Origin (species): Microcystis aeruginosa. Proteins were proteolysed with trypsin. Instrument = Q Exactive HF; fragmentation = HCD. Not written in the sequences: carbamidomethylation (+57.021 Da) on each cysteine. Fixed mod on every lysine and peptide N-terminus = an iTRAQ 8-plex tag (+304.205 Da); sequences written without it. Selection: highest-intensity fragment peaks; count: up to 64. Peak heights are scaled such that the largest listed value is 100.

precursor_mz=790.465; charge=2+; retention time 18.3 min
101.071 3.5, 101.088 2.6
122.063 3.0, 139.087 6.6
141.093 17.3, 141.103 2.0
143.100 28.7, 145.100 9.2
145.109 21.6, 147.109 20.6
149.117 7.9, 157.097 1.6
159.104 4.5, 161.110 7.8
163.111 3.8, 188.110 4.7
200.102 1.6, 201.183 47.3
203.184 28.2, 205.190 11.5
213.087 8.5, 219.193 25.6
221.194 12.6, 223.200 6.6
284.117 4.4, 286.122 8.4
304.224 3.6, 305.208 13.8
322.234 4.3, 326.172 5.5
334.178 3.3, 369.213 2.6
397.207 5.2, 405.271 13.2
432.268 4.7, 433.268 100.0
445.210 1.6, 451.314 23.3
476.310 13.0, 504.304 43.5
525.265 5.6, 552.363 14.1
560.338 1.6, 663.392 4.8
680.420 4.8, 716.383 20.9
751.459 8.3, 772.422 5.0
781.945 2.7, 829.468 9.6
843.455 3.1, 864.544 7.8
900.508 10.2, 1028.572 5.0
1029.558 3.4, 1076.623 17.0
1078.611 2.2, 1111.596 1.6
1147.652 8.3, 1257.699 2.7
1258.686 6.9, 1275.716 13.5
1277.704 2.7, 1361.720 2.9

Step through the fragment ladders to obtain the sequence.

The precursor sits at m/z 790.465 with charge 2+, so the neutral mass is 1578.915 Da.

Series: y; read from: C-terminus; start: water plus a proton (19.018):
y1 451.314: +432.296 = K(+304.21)
y2 552.363: +101.049 = T
y3 680.420: +128.057 = Q
y4 751.459: +71.039 = A
y5 864.544: +113.085 = L/I
y7 1076.623: +212.079 = possibly D + P (order not shown)
y8 1147.652: +71.029 = A
The last y ion falls 432.27 short of MH+, which corresponds to Q with the terminal +304.21

Stepping through the b ions from the N-terminus, beginning from a proton (1.007):
b1 433.268: +432.261 = Q with the terminal +304.21
b2 504.304: +71.036 = A
b4 716.383: +212.079 = possibly D + P (order not shown)
b5 829.468: +113.085 = L/I
b6 900.508: +71.040 = A
b7 1028.572: +128.064 = Q
From the end of the b ladder to the whole peptide (MH+, less water): 533.34 = possibly K(+304.21) + T (order not shown)

That gives QA<gap 212.079>LAQTK; these steps do not settle the rest. Any L could be I.

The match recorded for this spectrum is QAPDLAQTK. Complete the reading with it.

PD weighs 212.080, for the gap of 212.079.
Its calculated mass is 1578.919 Da, and the precursor gives 1578.915.

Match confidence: high
Matched peaks: 433.27 [b1], 504.30 [b2], 451.31 [y1], 716.38 [b4], 1076.62 [y7], 552.36 [y2], 305.21 [tag ion], 405.27 [a1], 476.31 [a2], 900.51 [b6], 829.47 [b5], 213.09 [PD internal], 751.46 [y4], 1147.65 [y8], 864.54 [y5], 525.27 [PDLAQ internal], 397.21 [APDL internal], 1028.57 [b7], 680.42 [y3], 663.39 [y3-NH3], 101.07 [immonium Q], 781.95 [prec-NH3²⁺], 1111.60 [b8-H2O], 200.10 [AQ internal]